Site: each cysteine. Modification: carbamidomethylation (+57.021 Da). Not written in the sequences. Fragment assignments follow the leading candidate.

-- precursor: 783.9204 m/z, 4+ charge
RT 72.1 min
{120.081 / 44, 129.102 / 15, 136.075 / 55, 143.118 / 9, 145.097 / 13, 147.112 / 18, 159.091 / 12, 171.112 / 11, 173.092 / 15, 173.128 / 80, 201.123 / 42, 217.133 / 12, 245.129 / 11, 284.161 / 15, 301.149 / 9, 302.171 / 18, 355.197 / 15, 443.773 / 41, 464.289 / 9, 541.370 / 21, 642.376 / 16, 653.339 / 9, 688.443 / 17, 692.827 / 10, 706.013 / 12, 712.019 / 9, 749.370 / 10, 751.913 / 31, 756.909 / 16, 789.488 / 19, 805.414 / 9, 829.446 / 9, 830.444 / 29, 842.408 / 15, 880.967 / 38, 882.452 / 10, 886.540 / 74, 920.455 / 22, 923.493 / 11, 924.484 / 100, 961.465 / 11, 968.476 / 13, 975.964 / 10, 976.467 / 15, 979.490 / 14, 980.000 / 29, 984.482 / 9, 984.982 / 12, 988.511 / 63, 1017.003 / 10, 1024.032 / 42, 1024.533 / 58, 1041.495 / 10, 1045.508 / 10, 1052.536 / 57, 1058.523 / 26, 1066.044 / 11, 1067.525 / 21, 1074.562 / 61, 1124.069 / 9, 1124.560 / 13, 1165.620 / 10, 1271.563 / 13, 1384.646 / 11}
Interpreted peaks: 173.128 (y3++), 886.540 (y8+), 136.075 (imm. Y), 120.081 (imm. F), 443.773 (y8++), 1058.523 (b17-H2O++), 541.370 (y5+), 1067.525 (b17++), 789.488 (y7+), 147.112 (y1+), 688.443 (y6+), 129.102 (y1-H2O+), 217.133 (a2+), 245.129 (b2+), 1017.003 (b16++), 712.019 (b17+++), 1124.069 (b18++), 829.446 (b7+)
Peptide matches:
  FPLIEQTYYPNHREMLTLPTFPVVVK | strong
Modified residues: none
Calculated mass: 3131.6518 Da
Precursor error: +0.2 ppm
Intensity explained: 33%
Cleavages seen: 10 of 25
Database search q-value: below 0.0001
Measured neutral mass: 3131.652 Da
Stretches of unproven order: F1-P2, L3-T7, Y8-L16, P22-V23

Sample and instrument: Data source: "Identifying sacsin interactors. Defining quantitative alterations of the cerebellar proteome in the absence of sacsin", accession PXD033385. Species listed for the study: Homo sapiens and Mus musculus. The sample: strain: C57BL/6; material: cerebellum; genotype: Sacs knockout; extract: whole tissue lysate (8 M urea); method: Orbitrap Exploris 480. Enzyme used for proteolysis: trypsin. Spectra were acquired by HCD fragmentation.